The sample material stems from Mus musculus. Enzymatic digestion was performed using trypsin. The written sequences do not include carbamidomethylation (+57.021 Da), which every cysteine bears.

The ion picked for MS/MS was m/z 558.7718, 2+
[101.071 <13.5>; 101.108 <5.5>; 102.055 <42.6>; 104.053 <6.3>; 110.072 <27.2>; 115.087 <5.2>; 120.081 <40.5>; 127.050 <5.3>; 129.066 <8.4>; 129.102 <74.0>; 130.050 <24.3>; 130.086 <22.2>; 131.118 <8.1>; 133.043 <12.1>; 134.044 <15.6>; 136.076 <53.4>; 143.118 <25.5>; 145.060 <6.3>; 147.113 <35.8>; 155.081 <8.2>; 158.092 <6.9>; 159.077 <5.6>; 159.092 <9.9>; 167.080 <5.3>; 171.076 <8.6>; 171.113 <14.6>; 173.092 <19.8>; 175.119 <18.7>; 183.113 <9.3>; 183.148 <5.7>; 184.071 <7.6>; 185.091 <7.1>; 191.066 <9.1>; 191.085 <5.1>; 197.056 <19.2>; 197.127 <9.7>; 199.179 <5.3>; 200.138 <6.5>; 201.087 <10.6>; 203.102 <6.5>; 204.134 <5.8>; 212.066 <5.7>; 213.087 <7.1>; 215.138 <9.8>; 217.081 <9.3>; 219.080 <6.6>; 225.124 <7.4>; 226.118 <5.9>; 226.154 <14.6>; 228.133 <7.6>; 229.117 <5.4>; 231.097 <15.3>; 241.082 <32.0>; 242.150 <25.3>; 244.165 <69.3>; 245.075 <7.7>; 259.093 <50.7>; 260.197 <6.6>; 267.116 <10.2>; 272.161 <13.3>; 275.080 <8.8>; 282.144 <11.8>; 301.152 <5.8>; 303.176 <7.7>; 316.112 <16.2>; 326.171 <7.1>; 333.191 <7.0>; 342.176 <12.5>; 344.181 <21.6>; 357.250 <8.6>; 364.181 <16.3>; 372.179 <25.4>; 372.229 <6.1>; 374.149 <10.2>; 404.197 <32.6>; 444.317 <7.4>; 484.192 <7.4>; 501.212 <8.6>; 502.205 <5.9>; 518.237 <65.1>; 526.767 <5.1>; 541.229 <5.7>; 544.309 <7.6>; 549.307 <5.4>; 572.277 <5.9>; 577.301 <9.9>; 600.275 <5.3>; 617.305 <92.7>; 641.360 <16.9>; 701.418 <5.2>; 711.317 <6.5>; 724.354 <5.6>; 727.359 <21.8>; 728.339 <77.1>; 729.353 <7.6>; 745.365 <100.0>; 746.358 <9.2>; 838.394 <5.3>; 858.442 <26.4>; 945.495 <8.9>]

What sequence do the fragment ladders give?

Neutral precursor mass: 1115.529 Da, from m/z 558.7718 at charge 2+.

With water plus a proton (19.018) as the starting point, the y ladder from the C-terminus reads:
y1 147.113: +128.095 = K
y2 244.165: +97.052 = P
y3 404.197: +160.032 = C(+57.02)
y4 518.237: +114.040 = N
y5 617.305: +99.068 = V
y6 745.365: +128.060 = Q
y7 858.442: +113.077 = L/I
The gap from the last y ion to the whole peptide (MH+) is 258.09, which corresponds to a mass that would fit E + E

b ladder, read from the N-terminal end, beginning with a proton (1.007):
b1 130.050: +129.043 = a mass that would fit E
b2 259.093: +129.043 = E
b3 372.179: +113.086 = L/I

Partial sequence: [gap 129.043]ELQVNCPK. I and L are not distinguished.

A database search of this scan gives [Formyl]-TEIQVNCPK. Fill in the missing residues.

[Formyl]-T weighs 129.043, for the gap of 129.043.
The whole peptide comes to 1115.528 Da, against 1115.529 measured.

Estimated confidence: fairly high
Ion assignments: 101.071 -> Imm-Q; 101.108 -> Imm-K; 102.055 -> a1; 129.102 -> y1-H2O; 130.050 -> b1; 130.086 -> y1-NH3; 133.043 -> Imm-C(cam); 147.113 -> y1; 200.138 -> internal QV-CO; 226.154 -> y2-H2O; 228.133 -> internal QV; 231.097 -> a2; 241.082 -> b2-H2O; 242.150 -> internal IQ; 244.165 -> y2; 259.093 -> b2; 275.080 -> internal NC; 342.176 -> internal QVN; 344.181 -> a3; 372.179 -> b3; 374.149 -> internal VNC; 404.197 -> y3; 501.212 -> y4-NH3; 502.205 -> internal QVNC; 518.237 -> y4; 600.275 -> y5-NH3; 617.305 -> y5; 728.339 -> y6-NH3; 745.365 -> y6; 858.442 -> y7